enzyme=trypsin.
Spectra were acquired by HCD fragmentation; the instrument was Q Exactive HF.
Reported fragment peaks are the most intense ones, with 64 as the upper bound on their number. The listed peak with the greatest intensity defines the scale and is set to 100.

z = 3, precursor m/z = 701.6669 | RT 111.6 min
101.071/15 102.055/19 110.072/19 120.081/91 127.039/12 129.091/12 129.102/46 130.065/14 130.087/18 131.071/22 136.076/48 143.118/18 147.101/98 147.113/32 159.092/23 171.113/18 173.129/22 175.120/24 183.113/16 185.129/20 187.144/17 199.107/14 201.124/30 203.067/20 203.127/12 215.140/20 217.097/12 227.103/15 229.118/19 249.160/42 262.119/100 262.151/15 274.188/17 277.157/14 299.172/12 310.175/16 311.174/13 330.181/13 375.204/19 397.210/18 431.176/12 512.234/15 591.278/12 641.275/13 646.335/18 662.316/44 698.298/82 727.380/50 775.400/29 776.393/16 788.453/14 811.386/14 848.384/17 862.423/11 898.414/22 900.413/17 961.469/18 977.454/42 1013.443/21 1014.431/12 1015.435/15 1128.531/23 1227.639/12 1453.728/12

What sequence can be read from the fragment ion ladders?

The precursor's neutral mass is 2101.979 Da, given m/z 701.6669 and charge 3+.

The y ladder begins at 19.018 (water plus a proton) and is read from the C-terminus:
y1 147.113: +128.095 = K
y2 310.175: +163.062 = Y
y3 397.210: +87.035 = S
y4 512.234: +115.024 = D
y5 641.275: +129.041 = E
y6 698.298: +57.023 = G
y7 811.386: +113.088 = L/I
y8 898.414: +87.028 = S
y9 1013.443: +115.029 = D
Taking the last y ion from MH+ leaves 1089.54 = an unread stretch

b ions read from the N-terminal end; the starting point is a proton (1.007):
b? 591.278: +590.271 = an unread stretch
b? 662.316: +71.038 = A
b? 775.400: +113.084 = L/I
b? 862.423: +87.023 = S
b? 977.454: +115.031 = D

Joining the ladders at b 977.454 and y 1013.443: 113.10 = L/I

These steps get as far as <gap 590.271>ALSDLDSLGEDSYK, leaving the gaps open. Each L may be isoleucine.

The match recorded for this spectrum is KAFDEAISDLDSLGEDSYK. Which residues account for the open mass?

590.271 = KAFDE (calculated 590.270)
Whole peptide: calculated 2101.969 Da, measured 2101.979.

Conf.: 99%
Matched peaks: imm. E (102.055), imm. F (120.081), y1-H2O (129.102), y1-NH3 (130.087), imm. Y (136.076), y1 (147.113), b2-NH3 (183.113), y3(2+) (199.107), y2 (310.175), b3-NH3 (330.181), y3 (397.210), internal SDLD (431.176), y4 (512.234), b5 (591.278), y5 (641.275), b6 (662.316), y6 (698.298), b7 (775.400), y7 (811.386), b8 (862.423), y8 (898.414), b9 (977.454), y9 (1013.443)